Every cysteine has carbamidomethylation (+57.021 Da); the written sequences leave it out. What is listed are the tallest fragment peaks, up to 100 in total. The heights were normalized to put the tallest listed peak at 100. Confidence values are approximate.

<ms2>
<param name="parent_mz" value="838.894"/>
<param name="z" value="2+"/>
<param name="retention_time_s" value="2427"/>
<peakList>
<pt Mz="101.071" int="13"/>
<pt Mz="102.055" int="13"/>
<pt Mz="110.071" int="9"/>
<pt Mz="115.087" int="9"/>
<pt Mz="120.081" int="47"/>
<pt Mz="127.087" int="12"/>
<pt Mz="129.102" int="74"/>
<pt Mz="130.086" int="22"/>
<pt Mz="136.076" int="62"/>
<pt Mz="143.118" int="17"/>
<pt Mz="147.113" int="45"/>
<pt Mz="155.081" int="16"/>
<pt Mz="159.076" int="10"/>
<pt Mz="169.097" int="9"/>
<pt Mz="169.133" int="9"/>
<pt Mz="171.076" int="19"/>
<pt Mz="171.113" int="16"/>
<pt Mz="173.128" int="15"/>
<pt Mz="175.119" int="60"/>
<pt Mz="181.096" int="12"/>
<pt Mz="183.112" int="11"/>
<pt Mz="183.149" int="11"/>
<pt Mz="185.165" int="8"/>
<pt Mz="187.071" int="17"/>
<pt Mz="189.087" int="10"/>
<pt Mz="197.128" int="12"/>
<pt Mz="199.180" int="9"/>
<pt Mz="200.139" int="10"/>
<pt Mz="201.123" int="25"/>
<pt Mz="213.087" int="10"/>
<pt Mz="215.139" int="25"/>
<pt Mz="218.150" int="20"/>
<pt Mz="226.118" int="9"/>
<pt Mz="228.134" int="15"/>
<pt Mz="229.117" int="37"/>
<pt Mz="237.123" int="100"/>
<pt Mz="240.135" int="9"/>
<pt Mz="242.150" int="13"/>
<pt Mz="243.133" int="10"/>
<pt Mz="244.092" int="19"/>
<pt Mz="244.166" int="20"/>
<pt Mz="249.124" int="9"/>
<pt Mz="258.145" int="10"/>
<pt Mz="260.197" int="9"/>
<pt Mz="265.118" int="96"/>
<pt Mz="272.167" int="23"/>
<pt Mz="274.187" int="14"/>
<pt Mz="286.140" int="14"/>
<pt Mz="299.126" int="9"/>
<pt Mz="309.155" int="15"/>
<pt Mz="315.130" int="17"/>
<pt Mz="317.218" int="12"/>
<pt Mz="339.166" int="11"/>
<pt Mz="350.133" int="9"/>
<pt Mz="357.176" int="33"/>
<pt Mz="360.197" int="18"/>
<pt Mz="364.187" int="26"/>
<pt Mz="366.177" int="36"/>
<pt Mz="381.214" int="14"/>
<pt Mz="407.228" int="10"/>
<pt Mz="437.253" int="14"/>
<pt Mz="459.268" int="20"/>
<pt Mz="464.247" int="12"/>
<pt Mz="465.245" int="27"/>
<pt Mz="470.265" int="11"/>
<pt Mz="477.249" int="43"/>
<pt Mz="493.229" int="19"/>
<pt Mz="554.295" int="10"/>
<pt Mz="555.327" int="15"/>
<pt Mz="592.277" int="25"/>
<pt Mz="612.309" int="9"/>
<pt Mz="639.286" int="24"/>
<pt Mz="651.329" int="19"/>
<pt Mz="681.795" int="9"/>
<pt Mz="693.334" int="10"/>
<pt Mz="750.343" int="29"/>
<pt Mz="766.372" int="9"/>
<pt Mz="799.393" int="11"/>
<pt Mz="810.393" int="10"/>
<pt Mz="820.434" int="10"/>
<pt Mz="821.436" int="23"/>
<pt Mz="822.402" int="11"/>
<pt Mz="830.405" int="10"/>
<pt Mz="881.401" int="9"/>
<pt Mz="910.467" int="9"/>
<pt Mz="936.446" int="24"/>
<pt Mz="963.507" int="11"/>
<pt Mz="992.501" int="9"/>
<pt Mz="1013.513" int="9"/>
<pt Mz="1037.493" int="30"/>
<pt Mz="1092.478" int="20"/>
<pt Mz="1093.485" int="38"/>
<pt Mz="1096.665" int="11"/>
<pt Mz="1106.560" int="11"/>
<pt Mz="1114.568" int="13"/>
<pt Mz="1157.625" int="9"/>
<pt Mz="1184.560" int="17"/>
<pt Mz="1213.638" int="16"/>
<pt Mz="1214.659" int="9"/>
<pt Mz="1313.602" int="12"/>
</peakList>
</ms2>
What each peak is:
E immonium	102.055
F immonium	120.081
y1-18	129.102
y1-17	130.086
Y immonium	136.076
y1	147.113
y2-18	200.139
y2-17	201.123
y2	218.150
a2	237.123
b2	265.118
y3	317.218
b3	364.187
y4	477.249
b4	493.229
y5	592.277
y7	750.343
b7-18	822.402
y9	936.446
y10	1037.493
y11	1184.560
y12	1313.602
Sequence: TYVEFTVSGTDCVAK
Confidence: near certain
Lower-ranked matches: none
PTMs: only the fixed ones; Elemental formula: C73H113N17O26S; Calculated mass: 1675.7763 Da; Matched intensity: 40%; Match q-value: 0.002; Organism: Homo sapiens; Precursor neutral mass: 1675.773 Da; Peptide ends: one end was not made by the enzyme

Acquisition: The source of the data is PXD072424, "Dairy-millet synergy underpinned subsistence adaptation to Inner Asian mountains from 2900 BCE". Material from Homo sapiens was analysed. Sample conditions: material: dental calculus; extract: EDTA demineralization, FASP tryptic digest. The proteins underwent trypsin digestion. Instrument = Q Exactive HF.